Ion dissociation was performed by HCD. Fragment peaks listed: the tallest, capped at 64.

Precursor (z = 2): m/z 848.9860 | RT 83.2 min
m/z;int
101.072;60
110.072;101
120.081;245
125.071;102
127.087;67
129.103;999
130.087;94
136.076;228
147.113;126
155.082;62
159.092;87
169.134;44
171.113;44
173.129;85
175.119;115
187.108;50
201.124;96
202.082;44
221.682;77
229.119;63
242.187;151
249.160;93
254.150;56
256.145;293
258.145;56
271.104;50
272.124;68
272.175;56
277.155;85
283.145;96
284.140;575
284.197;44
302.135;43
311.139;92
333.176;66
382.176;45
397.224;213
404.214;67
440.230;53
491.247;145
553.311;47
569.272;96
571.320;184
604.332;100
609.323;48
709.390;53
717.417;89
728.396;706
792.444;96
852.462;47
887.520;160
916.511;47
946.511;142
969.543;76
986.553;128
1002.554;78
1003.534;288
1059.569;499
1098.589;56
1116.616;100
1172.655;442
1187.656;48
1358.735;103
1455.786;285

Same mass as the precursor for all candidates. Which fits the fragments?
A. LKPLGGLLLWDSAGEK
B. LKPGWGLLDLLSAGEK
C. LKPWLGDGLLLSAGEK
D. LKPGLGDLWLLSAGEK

LKPWLGDGLLLSAGEK, candidate C.

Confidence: 0.99
Labelled peaks: 129.103 = y1-H2O | 130.087 = y1-NH3 | 147.113 = y1 | 159.092 = Imm-W | 242.187 = b2 | 258.145 = y2-H2O | 284.197 = int. GLL | 333.176 = y3 | 397.224 = int. PWL | 404.214 = y4 | 491.247 = y5 | 569.272 = int. PWLGD | 604.332 = y6 | 717.417 = y7 | 728.396 = y14(2+) | 792.444 = y15(2+) | 887.520 = y9 | 1002.554 = y10 | 1059.569 = y11 | 1172.655 = y12 | 1358.735 = y13 | 1455.786 = y14